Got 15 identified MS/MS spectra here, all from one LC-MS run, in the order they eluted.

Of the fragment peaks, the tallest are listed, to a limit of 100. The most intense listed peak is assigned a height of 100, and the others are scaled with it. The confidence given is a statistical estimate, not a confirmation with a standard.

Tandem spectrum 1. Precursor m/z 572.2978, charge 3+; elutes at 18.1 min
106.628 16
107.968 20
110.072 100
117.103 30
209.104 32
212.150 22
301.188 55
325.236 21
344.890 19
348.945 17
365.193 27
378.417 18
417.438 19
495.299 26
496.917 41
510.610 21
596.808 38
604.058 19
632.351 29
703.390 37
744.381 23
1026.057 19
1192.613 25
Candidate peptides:
1. VQHASPAGTYAHTVNR(+6) (highly likely)
Modified residues: a heavy SILAC label on R16
Monoisotopic mass: 1713.8642 Da
Error: +4.3 ppm
Stretches of unproven order: V1-Q2, A4-S5, P6-Y10, T13-R16
Identified fragments: 495.299 y_4+, 632.351 y_5+, 703.390 y_6+, 1192.613 y_11+, 596.808 y_11++, 744.381 y_14++, 365.193 b_3+, 209.104 internal HA, 110.072 imm(H)

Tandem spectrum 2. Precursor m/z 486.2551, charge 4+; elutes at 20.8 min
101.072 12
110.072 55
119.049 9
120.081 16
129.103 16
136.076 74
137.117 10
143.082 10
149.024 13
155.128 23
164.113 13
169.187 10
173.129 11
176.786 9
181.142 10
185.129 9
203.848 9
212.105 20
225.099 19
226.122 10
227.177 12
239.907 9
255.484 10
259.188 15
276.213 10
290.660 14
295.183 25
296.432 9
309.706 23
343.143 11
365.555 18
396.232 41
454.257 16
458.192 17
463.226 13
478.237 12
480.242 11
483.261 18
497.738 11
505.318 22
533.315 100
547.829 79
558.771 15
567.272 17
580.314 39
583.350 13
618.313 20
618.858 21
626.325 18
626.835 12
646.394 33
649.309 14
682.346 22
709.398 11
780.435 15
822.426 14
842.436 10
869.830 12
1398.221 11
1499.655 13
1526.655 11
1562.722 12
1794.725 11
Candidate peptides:
1. LR(+6)QEIYSSHNQPSTGGR(+6) (almost certain)
Modified residues: a heavy SILAC label on R2 and a heavy SILAC label on R17
Monoisotopic mass: 1940.9855 Da
Error: +3.0 ppm
From protein: Protein POF1B (POF1B, Q8WVV4)
Species: Homo sapiens
Stretches of unproven order: L1-R2, Q3-E4, N10-Q11
Identified fragments: 181.142 y_1+, 295.183 y_3+, 396.232 y_4+, 483.261 y_5+, 580.314 y_6+, 290.660 y_6++, 822.426 y_8+, 480.242 y_9++, 567.272 y_11++, 276.213 b_2+, 533.315 b_4+, 646.394 b_5+, 164.113 y_1-NH3+, 558.771 y_11-NH3++, 259.188 b_2-NH3+, 505.318 a_4+, 225.099 internal SH, 101.072 imm(Q), 110.072 imm(H), 136.076 imm(Y)

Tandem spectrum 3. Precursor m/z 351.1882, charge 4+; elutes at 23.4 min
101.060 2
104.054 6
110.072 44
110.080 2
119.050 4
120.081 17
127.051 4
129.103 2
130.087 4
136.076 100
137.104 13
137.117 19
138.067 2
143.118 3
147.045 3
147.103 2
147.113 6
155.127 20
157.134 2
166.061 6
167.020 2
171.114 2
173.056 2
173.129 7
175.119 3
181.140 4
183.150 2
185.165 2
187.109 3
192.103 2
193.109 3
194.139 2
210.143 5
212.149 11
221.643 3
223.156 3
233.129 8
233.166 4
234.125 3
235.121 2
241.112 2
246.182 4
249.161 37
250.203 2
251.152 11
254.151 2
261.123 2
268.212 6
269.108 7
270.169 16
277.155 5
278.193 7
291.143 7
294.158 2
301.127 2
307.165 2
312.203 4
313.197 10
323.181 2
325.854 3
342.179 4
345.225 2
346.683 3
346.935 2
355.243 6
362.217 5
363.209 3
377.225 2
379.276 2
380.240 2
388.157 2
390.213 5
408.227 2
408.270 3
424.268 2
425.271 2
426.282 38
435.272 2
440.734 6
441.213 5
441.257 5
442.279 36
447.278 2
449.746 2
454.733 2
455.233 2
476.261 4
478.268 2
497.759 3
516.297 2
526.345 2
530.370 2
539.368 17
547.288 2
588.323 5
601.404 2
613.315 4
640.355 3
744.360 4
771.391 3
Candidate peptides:
1. K(+8)GDVLHMHYTGK(+8) (highly likely)
Modified residues: a heavy SILAC label on K1 and a heavy SILAC label on K12
Monoisotopic mass: 1400.7206 Da
Error: +2.2 ppm
From protein: Peptidyl-prolyl cis-trans isomerase FKBP2 (FKBP2, P26885)
Species: Homo sapiens
Stretches of unproven order: K1-G2
Identified fragments: 155.127 y_1+, 212.149 y_2+, 313.197 y_3+, 476.261 y_4+, 613.315 y_5+, 307.165 y_5++, 744.360 y_6+, 441.213 y_7++, 497.759 y_8++, 547.288 y_9++, 194.139 b_2+, 137.117 y_1-H2O+, 454.733 b_8-H2O++, 455.233 b_8-NH3++, 346.683 p-H2O++++, 346.935 p-NH3++++, 104.054 imm(M), 110.072 imm(H), 136.076 imm(Y)

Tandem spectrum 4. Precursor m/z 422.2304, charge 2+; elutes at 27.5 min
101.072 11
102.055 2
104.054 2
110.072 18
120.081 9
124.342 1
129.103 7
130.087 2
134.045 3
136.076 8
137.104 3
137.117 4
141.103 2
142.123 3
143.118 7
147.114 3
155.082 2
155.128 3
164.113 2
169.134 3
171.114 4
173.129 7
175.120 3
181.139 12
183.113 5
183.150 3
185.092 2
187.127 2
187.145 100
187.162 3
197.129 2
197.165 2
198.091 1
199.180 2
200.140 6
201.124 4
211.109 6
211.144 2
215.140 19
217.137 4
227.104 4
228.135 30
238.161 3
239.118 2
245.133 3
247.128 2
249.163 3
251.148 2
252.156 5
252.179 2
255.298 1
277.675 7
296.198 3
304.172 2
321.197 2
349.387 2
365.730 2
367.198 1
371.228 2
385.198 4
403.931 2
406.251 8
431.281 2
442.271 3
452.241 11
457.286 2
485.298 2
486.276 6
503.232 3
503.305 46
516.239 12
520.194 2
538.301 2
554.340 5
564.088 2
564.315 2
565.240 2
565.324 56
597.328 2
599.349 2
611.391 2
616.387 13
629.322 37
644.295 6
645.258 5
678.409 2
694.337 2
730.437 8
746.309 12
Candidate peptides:
1. TILMM(ox)GR(+6) (almost certain)
Modified residues: oxidation on M5 and a heavy SILAC label on R7
Monoisotopic mass: 842.4450 Da
Error: +1.5 ppm
From protein: Elongation factor 2 (EEF2, P13639)
Species: Homo sapiens
Stretches of unproven order: T1-I2
Identified fragments: 181.139 y_1+, 238.161 y_2+, 385.198 y_3+, 516.239 y_4+, 629.322 y_5+, 215.140 b_2+, 164.113 y_1-NH3+, 321.197 y_3-CH4SO+, 452.241 y_4-CH4SO+, 565.324 y_5-CH4SO+, 678.409 y_6-CH4SO+, 197.129 b_2-H2O+, 187.145 a_2+, 104.054 imm(M)

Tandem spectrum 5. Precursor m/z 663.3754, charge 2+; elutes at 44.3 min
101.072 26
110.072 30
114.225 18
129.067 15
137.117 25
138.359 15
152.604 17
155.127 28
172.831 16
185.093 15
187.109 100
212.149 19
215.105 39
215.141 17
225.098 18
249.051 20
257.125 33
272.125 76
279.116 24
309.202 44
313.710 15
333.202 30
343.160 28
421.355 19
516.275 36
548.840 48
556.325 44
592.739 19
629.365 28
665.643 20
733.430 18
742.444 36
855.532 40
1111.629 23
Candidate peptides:
1. DVGAQILLHSHK(+8) (almost certain)
Modified residues: a heavy SILAC label on K12
Monoisotopic mass: 1324.7343 Da
Error: +1.5 ppm
From protein: Cytosolic non-specific dipeptidase (CNDP2, Q96KP4)
Species: Homo sapiens
Stretches of unproven order: D1-V2, H9-H11
Identified fragments: 155.127 y_1+, 516.275 y_4+, 629.365 y_5+, 742.444 y_6+, 855.532 y_7+, 1111.629 y_10+, 556.325 y_10++, 215.105 b_2+, 272.125 b_3+, 343.160 b_4+, 137.117 y_1-H2O+, 187.109 a_2+, 129.067 internal GA, 225.098 internal HS, 257.125 internal GAQ, 101.072 imm(Q), 110.072 imm(H)

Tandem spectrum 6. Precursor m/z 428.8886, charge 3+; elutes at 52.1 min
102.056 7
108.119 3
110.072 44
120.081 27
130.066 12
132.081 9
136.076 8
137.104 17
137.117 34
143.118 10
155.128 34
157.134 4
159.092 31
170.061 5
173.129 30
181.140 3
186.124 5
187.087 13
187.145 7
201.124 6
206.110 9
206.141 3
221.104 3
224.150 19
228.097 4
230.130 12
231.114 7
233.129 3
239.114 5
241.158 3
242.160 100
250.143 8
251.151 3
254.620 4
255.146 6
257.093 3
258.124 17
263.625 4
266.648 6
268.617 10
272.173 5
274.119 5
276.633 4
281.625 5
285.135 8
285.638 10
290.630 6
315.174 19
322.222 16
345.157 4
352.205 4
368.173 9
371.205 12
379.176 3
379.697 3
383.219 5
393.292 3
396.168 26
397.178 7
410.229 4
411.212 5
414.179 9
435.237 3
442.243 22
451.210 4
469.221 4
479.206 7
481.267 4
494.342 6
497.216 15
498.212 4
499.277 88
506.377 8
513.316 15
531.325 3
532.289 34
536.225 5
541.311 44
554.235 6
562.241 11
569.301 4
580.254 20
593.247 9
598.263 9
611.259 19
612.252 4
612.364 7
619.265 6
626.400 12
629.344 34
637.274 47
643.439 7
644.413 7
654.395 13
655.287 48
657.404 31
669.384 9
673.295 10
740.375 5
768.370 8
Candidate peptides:
1. EFHTTGLAWSK(+8) (almost certain)
Modified residues: a heavy SILAC label on K11
Monoisotopic mass: 1283.6390 Da
Error: +3.9 ppm
From protein: Adenylyl cyclase-associated protein 1 (CAP1, Q01518)
Species: Homo sapiens
Stretches of unproven order: E1-H3, A8-W9
Identified fragments: 155.128 y_1+, 242.160 y_2+, 499.277 y_4+, 250.143 y_4++, 612.364 y_5+, 669.384 y_6+, 414.179 b_3+, 673.295 b_6+, 137.117 y_1-H2O+, 224.150 y_2-H2O+, 410.229 y_3-H2O+, 411.212 y_3-NH3+, 206.110 y_3-NH3++, 481.267 y_4-H2O+, 569.301 y_10-H2O++, 396.168 b_3-H2O+, 497.216 b_4-H2O+, 598.263 b_5-H2O+, 655.287 b_6-H2O+, 768.370 b_7-H2O+, 102.056 a_1+, 221.104 internal HT-H2O, 230.130 internal AW-CO, 239.114 internal HT, 258.124 internal AW, 274.119 internal WS, 285.135 internal FH, 345.157 internal AWS, 110.072 imm(H), 120.081 imm(F), 159.092 imm(W)

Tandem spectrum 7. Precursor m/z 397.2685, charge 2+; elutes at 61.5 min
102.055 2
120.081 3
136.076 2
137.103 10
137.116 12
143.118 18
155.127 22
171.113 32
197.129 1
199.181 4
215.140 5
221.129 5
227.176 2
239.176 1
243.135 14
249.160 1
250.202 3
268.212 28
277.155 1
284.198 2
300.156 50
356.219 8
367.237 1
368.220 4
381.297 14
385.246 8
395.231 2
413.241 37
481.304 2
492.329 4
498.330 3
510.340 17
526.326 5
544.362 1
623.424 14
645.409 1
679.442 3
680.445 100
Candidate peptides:
1. IGIEIIK(+8) (almost certain)
Modified residues: a heavy SILAC label on K7
Monoisotopic mass: 792.5200 Da
Error: +3.0 ppm
From protein: 60 kDa heat shock protein, mitochondrial (HSPD1, P10809)
Species: Homo sapiens
Stretches of unproven order: none
Identified fragments: 155.127 y_1+, 268.212 y_2+, 381.297 y_3+, 510.340 y_4+, 623.424 y_5+, 680.445 y_6+, 171.113 b_2+, 284.198 b_3+, 413.241 b_4+, 526.326 b_5+, 137.116 y_1-H2O+, 250.202 y_2-H2O+, 492.329 y_4-H2O+, 395.231 b_4-H2O+, 143.118 a_2+, 385.246 a_4+, 498.330 a_5+, 199.181 internal II-CO, 215.140 internal IE-CO, 227.176 internal II, 243.135 internal IE, 300.156 internal GIE, 356.219 internal IEI, 102.055 imm(E)

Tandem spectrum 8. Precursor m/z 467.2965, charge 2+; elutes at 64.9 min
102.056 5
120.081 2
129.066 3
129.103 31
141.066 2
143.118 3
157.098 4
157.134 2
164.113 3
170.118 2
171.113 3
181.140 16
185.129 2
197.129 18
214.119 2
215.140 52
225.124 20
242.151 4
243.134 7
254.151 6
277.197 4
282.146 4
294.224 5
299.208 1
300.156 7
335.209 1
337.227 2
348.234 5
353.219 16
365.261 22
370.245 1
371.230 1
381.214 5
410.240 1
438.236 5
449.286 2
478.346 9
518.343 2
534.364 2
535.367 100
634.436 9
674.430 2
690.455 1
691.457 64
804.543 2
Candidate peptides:
1. ELGVGIALR(+6) (almost certain)
Modified residues: a heavy SILAC label on R9
Monoisotopic mass: 932.5750 Da
Error: +3.6 ppm
From protein: Fatty acid-binding protein 5 (FABP5, Q01469)
Species: Homo sapiens
Stretches of unproven order: none
Identified fragments: 181.140 y_1+, 294.224 y_2+, 365.261 y_3+, 478.346 y_4+, 535.367 y_5+, 634.436 y_6+, 691.457 y_7+, 804.543 y_8+, 243.134 b_2+, 300.156 b_3+, 164.113 y_1-NH3+, 277.197 y_2-NH3+, 348.234 y_3-NH3+, 518.343 y_5-NH3+, 674.430 y_7-NH3+, 225.124 b_2-H2O+, 282.146 b_3-H2O+, 381.214 b_4-H2O+, 438.236 b_5-H2O+, 102.056 a_1+, 215.140 a_2+, 129.103 internal GV-CO, 143.118 internal LG-CO, 157.098 internal GV, 157.134 internal IA-CO, 171.113 internal LG, 185.129 internal IA, 214.119 internal GVG, 242.151 internal GIA

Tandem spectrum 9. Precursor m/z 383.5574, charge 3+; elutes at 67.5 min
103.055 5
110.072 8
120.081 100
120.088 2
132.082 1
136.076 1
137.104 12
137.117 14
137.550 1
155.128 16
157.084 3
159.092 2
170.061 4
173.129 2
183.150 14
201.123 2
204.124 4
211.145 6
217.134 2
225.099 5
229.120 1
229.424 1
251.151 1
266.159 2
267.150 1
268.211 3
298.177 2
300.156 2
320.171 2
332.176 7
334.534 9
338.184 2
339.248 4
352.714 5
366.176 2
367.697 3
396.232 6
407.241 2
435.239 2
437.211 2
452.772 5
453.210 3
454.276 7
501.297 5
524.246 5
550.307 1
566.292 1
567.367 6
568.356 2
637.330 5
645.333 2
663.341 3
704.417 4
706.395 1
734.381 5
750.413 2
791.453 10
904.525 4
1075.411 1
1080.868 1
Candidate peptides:
1. FPLSHLDALK(+8) (almost certain)
Modified residues: a heavy SILAC label on K10
Monoisotopic mass: 1147.6481 Da
Error: +2.0 ppm
From protein: Ribosomal oxygenase 2 (RIOX2, Q8IUF8)
Species: Homo sapiens
Stretches of unproven order: none
Identified fragments: 155.128 y_1+, 268.211 y_2+, 339.248 y_3+, 454.276 y_4+, 567.367 y_5+, 704.417 y_6+, 352.714 y_6++, 791.453 y_7+, 396.232 y_7++, 904.525 y_8+, 452.772 y_8++, 501.297 y_9++, 334.534 y_9+++, 137.117 y_1-H2O+, 217.134 a_2+, 173.129 internal LS-CO, 183.150 internal PL-CO, 201.123 internal LS, 211.145 internal PL, 225.099 internal SH, 229.120 internal LD, 251.151 internal HL, 298.177 internal PLS, 300.156 internal LDA, 320.171 internal LSH-H2O, 338.184 internal LSH, 366.176 internal HLD, 435.239 internal PLSH, 453.210 internal SHLD, 110.072 imm(H), 120.081 imm(F)

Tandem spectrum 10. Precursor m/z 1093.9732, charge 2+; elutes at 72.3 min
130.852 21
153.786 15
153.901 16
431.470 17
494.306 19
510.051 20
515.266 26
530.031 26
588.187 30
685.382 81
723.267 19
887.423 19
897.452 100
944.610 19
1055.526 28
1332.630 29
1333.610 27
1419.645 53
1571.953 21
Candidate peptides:
1. MGMGNNYSGGYGTPDGLGGYGR(+6) (highly likely)
Modified residues: a heavy SILAC label on R22
Monoisotopic mass: 2185.9253 Da
Error: +3.0 ppm
From protein: Heterogeneous nuclear ribonucleoprotein H3 (HNRNPH3, P31942)
Species: Homo sapiens
Stretches of unproven order: M1-Y7, G9-Y11, G12-T13, P14-D15, G16-L17, G18-R22
Identified fragments: 515.266 y_5+, 685.382 y_7+, 897.452 y_9+, 1055.526 y_11+, 1332.630 y_14+, 1419.645 y_15+, 588.187 b_6-NH3+

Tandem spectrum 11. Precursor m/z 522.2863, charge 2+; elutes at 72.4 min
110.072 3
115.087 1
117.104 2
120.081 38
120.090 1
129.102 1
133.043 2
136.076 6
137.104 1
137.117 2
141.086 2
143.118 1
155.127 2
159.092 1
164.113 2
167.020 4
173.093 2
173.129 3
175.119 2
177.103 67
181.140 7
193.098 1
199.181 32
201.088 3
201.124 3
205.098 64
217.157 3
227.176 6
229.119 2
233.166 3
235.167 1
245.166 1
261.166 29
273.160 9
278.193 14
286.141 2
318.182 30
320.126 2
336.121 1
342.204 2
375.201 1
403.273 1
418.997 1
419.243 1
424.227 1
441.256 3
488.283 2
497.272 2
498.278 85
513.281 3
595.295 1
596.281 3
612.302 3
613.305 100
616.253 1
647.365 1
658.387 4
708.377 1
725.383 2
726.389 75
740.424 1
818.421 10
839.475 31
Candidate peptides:
1. GFLIDGYPR(+6) (almost certain)
Modified residues: a heavy SILAC label on R9
Monoisotopic mass: 1042.5543 Da
Error: +3.6 ppm
Stretches of unproven order: G1-F2
Identified fragments: 181.140 y_1+, 278.193 y_2+, 441.256 y_3+, 498.278 y_4+, 613.305 y_5+, 726.389 y_6+, 839.475 y_7+, 205.098 b_2+, 318.182 b_3+, 164.113 y_1-NH3+, 261.166 y_2-NH3+, 424.227 y_3-NH3+, 595.295 y_5-H2O+, 596.281 y_5-NH3+, 708.377 y_6-H2O+, 177.103 a_2+, 513.281 p-H2O++, 199.181 internal LI-CO, 201.124 internal ID-CO, 227.176 internal LI, 229.119 internal ID, 286.141 internal IDG, 336.121 internal DGY, 342.204 internal LID, 120.081 imm(F), 136.076 imm(Y)

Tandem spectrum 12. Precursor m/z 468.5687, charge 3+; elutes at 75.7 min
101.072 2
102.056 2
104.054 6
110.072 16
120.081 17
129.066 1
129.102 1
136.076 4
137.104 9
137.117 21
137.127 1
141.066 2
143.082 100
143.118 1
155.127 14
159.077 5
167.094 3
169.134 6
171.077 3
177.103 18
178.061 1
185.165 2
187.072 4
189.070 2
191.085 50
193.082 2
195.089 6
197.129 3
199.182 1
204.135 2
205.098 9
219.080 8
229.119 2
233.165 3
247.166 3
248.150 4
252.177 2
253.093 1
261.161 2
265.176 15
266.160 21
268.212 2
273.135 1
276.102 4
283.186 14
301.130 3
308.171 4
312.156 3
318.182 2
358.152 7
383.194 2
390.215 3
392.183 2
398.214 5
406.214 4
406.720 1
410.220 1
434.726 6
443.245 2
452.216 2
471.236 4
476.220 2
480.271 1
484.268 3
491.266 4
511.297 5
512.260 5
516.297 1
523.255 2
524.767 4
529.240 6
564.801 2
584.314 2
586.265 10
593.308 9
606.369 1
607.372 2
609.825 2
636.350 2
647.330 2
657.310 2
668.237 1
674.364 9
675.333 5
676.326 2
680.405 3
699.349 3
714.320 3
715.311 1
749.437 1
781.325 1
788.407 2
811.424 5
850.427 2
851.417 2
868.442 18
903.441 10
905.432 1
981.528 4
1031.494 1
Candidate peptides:
1. SMGFIGHYLDQK(+8) (almost certain)
Modified residues: a heavy SILAC label on K12
Monoisotopic mass: 1402.6795 Da
Error: +3.4 ppm
From protein: ATP-citrate synthase (ACLY, P53396)
Species: Homo sapiens
Stretches of unproven order: S1-M2
Identified fragments: 155.127 y_1+, 283.186 y_2+, 398.214 y_3+, 511.297 y_4+, 674.364 y_5+, 811.424 y_6+, 406.214 y_6++, 868.442 y_7+, 434.726 y_7++, 981.528 y_8+, 491.266 y_8++, 564.801 y_9++, 593.308 y_10++, 219.080 b_2+, 276.102 b_3+, 137.117 y_1-H2O+, 265.176 y_2-H2O+, 266.160 y_2-NH3+, 850.427 y_7-H2O+, 851.417 y_7-NH3+, 191.085 a_2+, 308.171 internal IGH, 318.182 internal GFI, 358.152 internal GHY, 392.183 internal YLD, 471.236 internal IGHY, 529.240 internal HYLD, 101.072 imm(Q), 104.054 imm(M), 110.072 imm(H), 120.081 imm(F), 136.076 imm(Y)

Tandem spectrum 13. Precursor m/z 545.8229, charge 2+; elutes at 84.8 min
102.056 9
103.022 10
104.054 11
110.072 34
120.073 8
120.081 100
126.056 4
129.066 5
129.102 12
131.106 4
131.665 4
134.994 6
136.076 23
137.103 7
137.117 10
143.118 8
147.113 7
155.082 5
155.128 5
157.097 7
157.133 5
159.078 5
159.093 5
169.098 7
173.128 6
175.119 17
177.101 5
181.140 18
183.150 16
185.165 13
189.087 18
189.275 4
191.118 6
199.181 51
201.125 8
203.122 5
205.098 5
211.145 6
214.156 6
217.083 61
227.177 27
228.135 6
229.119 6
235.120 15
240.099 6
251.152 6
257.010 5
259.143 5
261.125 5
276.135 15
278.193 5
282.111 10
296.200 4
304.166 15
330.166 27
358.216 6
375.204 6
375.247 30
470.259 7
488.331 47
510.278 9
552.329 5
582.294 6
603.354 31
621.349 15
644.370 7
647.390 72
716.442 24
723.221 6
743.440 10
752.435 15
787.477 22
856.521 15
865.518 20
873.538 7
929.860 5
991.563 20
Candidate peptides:
1. VGFALDLPPR(+6) (almost certain)
Modified residues: a heavy SILAC label on R10
Monoisotopic mass: 1089.6278 Da
Error: +3.1 ppm
From protein: WW domain-binding protein 11 (WBP11, Q9Y2W2)
Species: Homo sapiens
Stretches of unproven order: none
Identified fragments: 181.140 y_1+, 278.193 y_2+, 375.247 y_3+, 488.331 y_4+, 603.354 y_5+, 716.442 y_6+, 787.477 y_7+, 991.563 y_9+, 157.097 b_2+, 304.166 b_3+, 375.204 b_4+, 358.216 y_3-NH3+, 129.102 a_2+, 276.135 internal GFA, 120.081 imm(F)

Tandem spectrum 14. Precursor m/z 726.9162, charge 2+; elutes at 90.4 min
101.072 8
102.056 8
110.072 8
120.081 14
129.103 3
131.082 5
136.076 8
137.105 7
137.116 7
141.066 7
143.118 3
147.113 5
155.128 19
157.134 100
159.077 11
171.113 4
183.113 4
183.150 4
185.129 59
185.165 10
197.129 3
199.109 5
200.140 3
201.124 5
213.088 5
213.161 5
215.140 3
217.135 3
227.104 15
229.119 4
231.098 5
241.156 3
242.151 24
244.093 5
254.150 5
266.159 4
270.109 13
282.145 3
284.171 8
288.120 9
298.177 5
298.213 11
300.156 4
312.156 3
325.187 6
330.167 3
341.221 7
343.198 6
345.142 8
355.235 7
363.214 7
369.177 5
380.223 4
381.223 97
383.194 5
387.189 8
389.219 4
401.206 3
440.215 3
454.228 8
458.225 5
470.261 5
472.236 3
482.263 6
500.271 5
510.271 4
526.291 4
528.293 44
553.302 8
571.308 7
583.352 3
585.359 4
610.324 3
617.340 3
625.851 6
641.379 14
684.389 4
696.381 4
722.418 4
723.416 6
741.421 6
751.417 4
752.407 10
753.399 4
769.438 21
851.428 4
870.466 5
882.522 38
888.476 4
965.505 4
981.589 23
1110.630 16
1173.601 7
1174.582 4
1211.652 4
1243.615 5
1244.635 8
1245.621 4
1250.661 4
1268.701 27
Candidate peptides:
1. ALGTEVIQLFPEK(+8) (almost certain)
Modified residues: a heavy SILAC label on K13
Monoisotopic mass: 1451.8115 Da
Error: +4.3 ppm
From protein: Apoptosis-inducing factor 1, mitochondrial (AIFM1, O95831)
Species: Homo sapiens
Stretches of unproven order: A1-L2
Identified fragments: 155.128 y_1+, 284.171 y_2+, 381.223 y_3+, 528.293 y_4+, 641.379 y_5+, 769.438 y_6+, 882.522 y_7+, 981.589 y_8+, 1110.630 y_9+, 1268.701 y_11+, 185.129 b_2+, 242.151 b_3+, 343.198 b_4+, 571.308 b_6+, 684.389 b_7+, 137.116 y_1-H2O+, 266.159 y_2-H2O+, 363.214 y_3-H2O+, 752.407 y_6-NH3+, 625.851 y_11-H2O++, 325.187 b_4-H2O+, 454.228 b_5-H2O+, 553.302 b_6-H2O+, 157.134 a_2+, 131.082 internal GT-CO, 141.066 internal GT-H2O, 143.118 internal LG-CO, 159.077 internal GT, 171.113 internal LG, 185.165 internal VI-CO, 199.109 internal PE-CO, 201.124 internal EV-CO, 213.088 internal TE-H2O, 213.161 internal VI, 227.104 internal PE, 229.119 internal EV, 231.098 internal TE, 270.109 internal GTE-H2O, 288.120 internal GTE, 312.156 internal TEV-H2O, 330.167 internal TEV, 341.221 internal VIQ, 355.235 internal IQL, 387.189 internal GTEV, 389.219 internal QLF, 401.206 internal LGTE, 470.261 internal EVIQ, 101.072 imm(Q), 102.056 imm(E), 120.081 imm(F)

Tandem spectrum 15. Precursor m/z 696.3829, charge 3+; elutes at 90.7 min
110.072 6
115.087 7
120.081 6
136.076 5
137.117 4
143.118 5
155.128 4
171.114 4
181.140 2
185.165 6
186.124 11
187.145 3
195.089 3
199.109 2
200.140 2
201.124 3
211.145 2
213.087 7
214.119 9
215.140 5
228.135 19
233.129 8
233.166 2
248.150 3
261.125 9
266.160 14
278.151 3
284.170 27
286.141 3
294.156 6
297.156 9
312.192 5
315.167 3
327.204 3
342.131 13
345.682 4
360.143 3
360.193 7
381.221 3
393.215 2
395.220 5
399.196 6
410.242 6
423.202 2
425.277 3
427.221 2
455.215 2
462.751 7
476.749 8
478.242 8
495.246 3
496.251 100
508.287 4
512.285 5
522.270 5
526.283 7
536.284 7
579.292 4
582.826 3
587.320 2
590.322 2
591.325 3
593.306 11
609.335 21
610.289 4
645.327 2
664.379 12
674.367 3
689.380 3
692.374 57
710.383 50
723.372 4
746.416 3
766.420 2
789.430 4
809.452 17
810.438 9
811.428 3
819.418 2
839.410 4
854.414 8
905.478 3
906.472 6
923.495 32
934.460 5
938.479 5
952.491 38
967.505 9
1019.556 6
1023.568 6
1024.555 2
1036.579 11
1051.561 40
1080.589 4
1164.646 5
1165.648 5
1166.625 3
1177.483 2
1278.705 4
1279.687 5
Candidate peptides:
1. GIDIHGVPYVINVTLPDEK(+8) (almost certain)
Modified residues: a heavy SILAC label on K19
Monoisotopic mass: 2086.1190 Da
Error: +3.8 ppm
From protein: ATP-dependent RNA helicase DDX1 (DDX1, Q92499)
Species: Homo sapiens
Stretches of unproven order: G1-I2, I4-H5
Identified fragments: 155.128 y_1+, 284.170 y_2+, 399.196 y_3+, 496.251 y_4+, 609.335 y_5+, 710.383 y_6+, 809.452 y_7+, 923.495 y_8+, 1036.579 y_9+, 171.114 b_2+, 286.141 b_3+, 536.284 b_5+, 593.306 b_6+, 297.156 b_6++, 692.374 b_7+, 789.430 b_8+, 395.220 b_8++, 952.491 b_9+, 476.749 b_9++, 1051.561 b_10+, 526.283 b_10++, 1164.646 b_11+, 582.826 b_11++, 689.380 b_13++, 137.117 y_1-H2O+, 266.160 y_2-H2O+, 478.242 y_4-H2O+, 591.325 y_5-H2O+, 905.478 y_8-H2O+, 906.472 y_8-NH3+, 1019.556 y_9-NH3+, 674.367 b_7-H2O+, 143.118 a_2+, 508.287 a_5+, 664.379 a_7+, 1023.568 a_10+, 186.124 internal NV-CO, 187.145 internal TL-CO, 195.089 internal HG, 200.140 internal IN-CO, 201.124 internal VT, 211.145 internal LP, 213.087 internal PD, 214.119 internal NV, 215.140 internal TL, 228.135 internal IN, 233.129 internal PY-CO, 261.125 internal PY, 294.156 internal HGV, 312.192 internal TLP, 315.167 internal NVT, 327.204 internal VIN, 342.131 internal PDE, 360.193 internal VPY, 423.202 internal DIHG, 427.221 internal TLPD, 455.215 internal LPDE, 587.320 internal PYVIN, 110.072 imm(H), 136.076 imm(Y), 1165.648 b_11+ isotope

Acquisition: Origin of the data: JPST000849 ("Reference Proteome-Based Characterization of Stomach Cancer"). Species: Homo sapiens. Recorded for this sample: strain: SNU-16; material: cells; health: stomach cancer; fraction: fraction 6. Digestion of the proteins employed trypsin. MS/MS on Q Exactive, fragmentation by HCD.